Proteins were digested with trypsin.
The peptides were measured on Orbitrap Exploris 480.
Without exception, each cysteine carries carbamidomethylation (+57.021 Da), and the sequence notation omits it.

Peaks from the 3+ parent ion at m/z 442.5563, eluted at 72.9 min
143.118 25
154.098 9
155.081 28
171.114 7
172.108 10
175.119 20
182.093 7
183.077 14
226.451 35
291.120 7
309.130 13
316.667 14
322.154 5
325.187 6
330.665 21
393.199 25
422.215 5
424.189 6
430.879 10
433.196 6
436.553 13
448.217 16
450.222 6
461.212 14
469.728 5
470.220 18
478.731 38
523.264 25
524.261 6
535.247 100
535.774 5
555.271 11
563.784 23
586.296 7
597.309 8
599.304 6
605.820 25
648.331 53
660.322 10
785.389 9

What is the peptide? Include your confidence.
QAGLGNHLSGSER - high

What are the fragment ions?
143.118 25 internal-GL-28
154.098 9 unassigned
155.081 28 unassigned
171.114 7 internal-GL
172.108 10 a2
175.119 20 y1
182.093 7 b2-18
183.077 14 b2-17
226.451 35 unassigned
291.120 7 unassigned
309.130 13 internal-GNH
316.667 14 unassigned
322.154 5 unassigned
325.187 6 unassigned
330.665 21 b7-18^2
393.199 25 y7^2
422.215 5 internal-LGNH
424.189 6 unassigned
430.879 10 unassigned
433.196 6 unassigned
436.553 13 precursor-18^3
448.217 16 y4
450.222 6 y8^2
461.212 14 unassigned
469.728 5 y9-18^2
470.220 18 y9-17^2
478.731 38 y9^2
523.264 25 b6-18
524.261 6 unassigned
535.247 100 y5
535.774 5 unassigned
555.271 11 y11-17^2
563.784 23 y11^2
586.296 7 unassigned
597.309 8 unassigned
599.304 6 y12^2
605.820 25 unassigned
648.331 53 y6
660.322 10 b7-18
785.389 9 y7

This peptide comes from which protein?
Transforming growth factor-beta-induced protein ig-h3 (TGFBI, Q15582), residues 397 to 409.

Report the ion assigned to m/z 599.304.
The peak at m/z 599.304 comes from y12^2, that is, the last 12 residues (AGLGNHLSGSER), charge 2+.

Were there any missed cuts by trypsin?
No missed cleavages.

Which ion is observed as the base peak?
The peak at m/z 535.247 is assigned to y5, which represents the last 5 residues (SGSER), charge 1+.